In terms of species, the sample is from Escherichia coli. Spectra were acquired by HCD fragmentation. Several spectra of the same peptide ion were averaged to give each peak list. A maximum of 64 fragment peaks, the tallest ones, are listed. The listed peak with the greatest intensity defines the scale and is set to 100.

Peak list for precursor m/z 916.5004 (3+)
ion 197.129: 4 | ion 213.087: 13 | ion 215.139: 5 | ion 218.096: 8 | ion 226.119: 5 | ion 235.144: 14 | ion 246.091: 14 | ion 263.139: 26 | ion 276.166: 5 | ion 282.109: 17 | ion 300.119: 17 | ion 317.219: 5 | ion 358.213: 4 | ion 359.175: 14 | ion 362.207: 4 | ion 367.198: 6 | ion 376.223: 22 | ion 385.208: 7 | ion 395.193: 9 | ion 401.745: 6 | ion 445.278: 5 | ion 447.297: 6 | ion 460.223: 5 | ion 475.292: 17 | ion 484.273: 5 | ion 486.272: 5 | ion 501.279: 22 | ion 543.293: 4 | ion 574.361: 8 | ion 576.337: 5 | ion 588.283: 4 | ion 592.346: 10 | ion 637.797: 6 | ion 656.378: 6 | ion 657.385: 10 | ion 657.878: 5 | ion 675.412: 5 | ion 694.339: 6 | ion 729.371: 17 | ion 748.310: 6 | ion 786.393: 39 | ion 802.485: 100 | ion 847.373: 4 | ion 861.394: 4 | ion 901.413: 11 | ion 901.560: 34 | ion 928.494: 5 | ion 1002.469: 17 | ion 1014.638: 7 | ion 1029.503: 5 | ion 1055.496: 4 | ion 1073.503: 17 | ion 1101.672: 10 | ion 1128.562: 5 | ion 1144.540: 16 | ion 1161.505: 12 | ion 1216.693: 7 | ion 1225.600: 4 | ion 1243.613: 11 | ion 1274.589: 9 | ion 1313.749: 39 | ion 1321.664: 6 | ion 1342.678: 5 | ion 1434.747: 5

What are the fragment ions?
y3 = 317.219 | y4 = 445.278 | y5 = 592.346 | y7 = 802.485 | y7++ = 401.745 | y8 = 901.560 | y9 = 1014.638 | y10 = 1101.672 | y11 = 1216.693 | y12 = 1313.749 | y12++ = 657.385 | b2 = 263.139 | b3 = 376.223 | b4 = 475.292 | b5 = 574.361 | b6 = 675.412 | b13 = 1321.664 | b14 = 1434.747 | b3-H2O = 358.213 | a2 = 235.144 | a4 = 447.297 | int. VP = 197.129 | int. PD = 213.087 | int. PDS-H2O = 282.109 | int. PDS = 300.119 | int. PLFQ = 486.272 | int. PLFQG = 543.293 | int. PLFQGI = 656.378 | y12++ isotope = 657.878

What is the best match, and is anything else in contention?
1. YVLVVTSTTGQGDLPDSIVPLFQGIK	99%

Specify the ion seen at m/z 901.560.
Ion y8 is the peak at m/z 901.560: the last 8 residues (VPLFQGIK), charge 1+.